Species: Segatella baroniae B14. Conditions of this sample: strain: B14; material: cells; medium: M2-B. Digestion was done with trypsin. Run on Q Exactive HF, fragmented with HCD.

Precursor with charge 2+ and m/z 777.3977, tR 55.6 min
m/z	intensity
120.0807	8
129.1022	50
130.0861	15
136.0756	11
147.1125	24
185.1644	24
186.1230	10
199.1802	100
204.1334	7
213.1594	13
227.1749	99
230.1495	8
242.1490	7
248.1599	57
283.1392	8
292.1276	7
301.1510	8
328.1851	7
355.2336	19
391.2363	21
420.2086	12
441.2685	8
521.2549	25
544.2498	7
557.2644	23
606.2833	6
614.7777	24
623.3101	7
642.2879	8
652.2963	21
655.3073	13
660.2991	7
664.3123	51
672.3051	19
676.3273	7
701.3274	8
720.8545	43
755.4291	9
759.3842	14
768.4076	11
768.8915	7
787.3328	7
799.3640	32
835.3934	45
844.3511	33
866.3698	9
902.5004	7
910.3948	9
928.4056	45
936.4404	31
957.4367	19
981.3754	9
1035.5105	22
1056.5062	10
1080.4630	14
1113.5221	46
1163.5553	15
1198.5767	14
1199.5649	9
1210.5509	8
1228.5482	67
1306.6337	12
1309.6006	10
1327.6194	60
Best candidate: ILVDGKEFMTGDTK (confident, 99%)
Modified residues: none; Calculated mass: 1552.7807 Da; Precursor error: +0.1 ppm; Backbone bonds with an ion: 12 of 13; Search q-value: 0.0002; From protein: Outer membrane protein beta-barrel domain-containing protein (PBR_1803, D8DUQ2); Location: 75-88; Species: Segatella baroniae
Matched peaks:
ion	m/z
a2	199.1802
b2	227.1749
y11	1228.5482
y12	1327.6194
y2	248.1599
y12^2	664.3123
y1-18	129.1022
y10	1113.5221
y8	928.4056
y13^2	720.8545
y7	799.3640
y5	521.2549
y11^2	614.7777
int LV-28	185.1644
y1	147.1125
y10^2	557.2644
y6	652.2963
y1-17	130.0861
int LV	213.1594
y12-18^2	655.3073
y4	420.2086
b12	1306.6337
int GK	186.1230
y12-18	1309.6006
y9	1056.5062
b7	755.4291
y8-18	910.3948
y2-18	230.1495
immonium F	120.0807
int DGK	301.1510
b4	441.2685
int LVD	328.1851
b8	902.5004
Likely interfering peptide: LLQYVTPDQYQGK (2+, m/z 776.90): y2 204.1334, b3 355.2336, y5 623.3101, y7 835.3934, y8 936.4404, y9 1035.5105, y10 1198.5767